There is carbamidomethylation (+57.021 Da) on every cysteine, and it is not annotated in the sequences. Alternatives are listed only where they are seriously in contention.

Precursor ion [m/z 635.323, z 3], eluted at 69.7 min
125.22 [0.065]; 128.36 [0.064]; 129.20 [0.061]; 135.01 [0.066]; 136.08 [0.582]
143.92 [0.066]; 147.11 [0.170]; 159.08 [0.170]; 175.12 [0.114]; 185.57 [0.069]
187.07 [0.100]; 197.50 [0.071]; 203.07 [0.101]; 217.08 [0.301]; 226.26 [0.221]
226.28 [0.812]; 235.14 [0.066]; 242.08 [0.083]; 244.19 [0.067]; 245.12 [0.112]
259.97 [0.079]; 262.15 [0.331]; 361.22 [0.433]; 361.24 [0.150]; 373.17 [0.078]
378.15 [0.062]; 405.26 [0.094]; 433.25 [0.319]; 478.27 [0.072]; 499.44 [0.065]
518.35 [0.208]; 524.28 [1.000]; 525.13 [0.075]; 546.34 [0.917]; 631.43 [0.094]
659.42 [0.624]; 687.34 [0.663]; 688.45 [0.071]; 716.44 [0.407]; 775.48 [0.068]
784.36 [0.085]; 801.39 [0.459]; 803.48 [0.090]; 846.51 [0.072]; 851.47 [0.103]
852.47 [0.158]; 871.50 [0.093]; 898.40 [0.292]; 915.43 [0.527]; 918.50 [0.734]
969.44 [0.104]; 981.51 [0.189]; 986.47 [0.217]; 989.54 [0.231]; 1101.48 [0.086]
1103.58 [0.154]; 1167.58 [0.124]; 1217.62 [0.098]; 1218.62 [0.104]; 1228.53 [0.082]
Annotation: 136.08 immonium Y, 159.08 DA-CO internal, 175.12 y1, 187.07 DA internal, 203.07 SD internal, 245.12 y2-NH3, 262.15 y2, 361.22 y3, 373.17 LGSD internal, 405.26 a3, 433.25 b3, 518.35 a4, 524.28 y4, 546.34 b4, 631.43 a5, 659.42 b5, 687.34 y5, 688.45 a6, 716.44 b6, 775.48 a7, 784.36 y6-NH3, 801.39 y6, 803.48 b7, 898.40 y7-NH3, 915.43 y7, 918.50 b8, 969.44 y8-NH3, 986.47 y8, 989.54 b9, 1101.48 y9, 1103.58 b10, 1217.62 b11, 1218.62 b11 M+1, 1228.53 y11-NH3
Sequence: RYIILGSDANNYYVSR, probability 90%
Modifications: none; Monoisotopic mass: 1902.9588 Da; Share of listed intensity explained: 74%; Cleavages seen: 13 of 15; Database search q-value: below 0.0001; Observed mass: 1902.947 Da

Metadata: Species in the dataset: Synechocystis sp. PCC 6803 and Chlamydomonas reinhardtii. Experimental condition: extract: co-immunoprecipitation eluate, in-gel trypsin digest. Peptides were generated by digestion with trypsin. Peptides were fragmented with HCD.